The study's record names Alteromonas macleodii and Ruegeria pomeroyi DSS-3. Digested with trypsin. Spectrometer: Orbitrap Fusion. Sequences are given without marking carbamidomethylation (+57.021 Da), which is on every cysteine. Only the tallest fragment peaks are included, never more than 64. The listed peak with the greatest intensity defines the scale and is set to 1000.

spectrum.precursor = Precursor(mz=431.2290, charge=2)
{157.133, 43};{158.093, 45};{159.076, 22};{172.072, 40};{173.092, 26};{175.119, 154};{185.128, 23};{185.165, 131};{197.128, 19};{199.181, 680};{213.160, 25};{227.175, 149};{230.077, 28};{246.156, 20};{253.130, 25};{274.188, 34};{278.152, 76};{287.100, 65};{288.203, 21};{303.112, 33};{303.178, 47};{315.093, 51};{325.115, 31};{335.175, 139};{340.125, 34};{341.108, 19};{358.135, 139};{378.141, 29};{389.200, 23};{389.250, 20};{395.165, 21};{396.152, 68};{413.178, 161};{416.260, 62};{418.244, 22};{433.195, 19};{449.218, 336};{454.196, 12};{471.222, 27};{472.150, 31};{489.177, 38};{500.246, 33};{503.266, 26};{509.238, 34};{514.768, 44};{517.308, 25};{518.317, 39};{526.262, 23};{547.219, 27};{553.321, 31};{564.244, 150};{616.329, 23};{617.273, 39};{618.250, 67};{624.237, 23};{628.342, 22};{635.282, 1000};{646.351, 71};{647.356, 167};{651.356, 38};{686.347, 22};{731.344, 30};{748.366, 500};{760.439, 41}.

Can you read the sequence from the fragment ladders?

For the precursor at m/z 431.2290 in charge state 2+, the neutral mass is 860.443 Da.

y ladder (C-terminus first), start = water + proton (19.018):
y2 278.152: +259.134 = a gap, perhaps K + M
y3 335.175: +57.023 = G
y4 449.218: +114.043 = N
y5 564.244: +115.026 = D
y6 635.282: +71.038 = A
y7 748.366: +113.084 = L/I
Step from the final y ion to the whole peptide (MH+): 113.08 = L/I

Combined: LLADNG[259.134]. These steps give only the mass of each gap. L = Leu or Ile.

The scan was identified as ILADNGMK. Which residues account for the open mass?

Gap 259.134 -> MK (259.135)
Total: 860.443 Da calculated, 860.443 Da from the precursor.

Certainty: very strong, 99%
Annotation: LA-CO internal (157.133) | NG internal (172.072) | LA internal (185.128) | a2 (199.181) | b2 (227.175) | DN internal (230.077) | y2 (278.152) | DNG internal (287.100) | NGM internal (303.112) | y3 (335.175) | ADNG internal (358.135) | y4 (449.218) | y5-NH3 (547.219) | y5 (564.244) | y6-H2O (617.273) | y6-NH3 (618.250) | y6 (635.282) | y7-NH3 (731.344) | y7 (748.366)